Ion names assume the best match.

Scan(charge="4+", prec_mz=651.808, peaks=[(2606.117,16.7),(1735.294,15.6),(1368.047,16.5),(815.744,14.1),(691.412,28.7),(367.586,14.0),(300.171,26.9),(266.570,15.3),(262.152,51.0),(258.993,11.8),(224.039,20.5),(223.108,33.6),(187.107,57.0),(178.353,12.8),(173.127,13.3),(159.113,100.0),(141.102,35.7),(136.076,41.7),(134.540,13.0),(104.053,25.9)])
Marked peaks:
y2+: 262.152
b2+: 187.107
a2+: 159.113
immonium M: 104.053
immonium Y: 136.076
Ranking:
* SVMSYIDAINLAM[Oxidation]KEEMERDSR	very weak, 25%
* SVMSYIDAINLAMKEEM[Oxidation]ERDSR	very weak, 20%
* SVM[Oxidation]SYIDAINLAMKEEMERDSR	very weak, 15%
Same sequence; the site is what is uncertain.

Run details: Organism: Bacillus subtilis subsp. subtilis str. 168. Experimental condition: strain: 168. The protease here was trypsin. What were the spectra measured on? Q Exactive.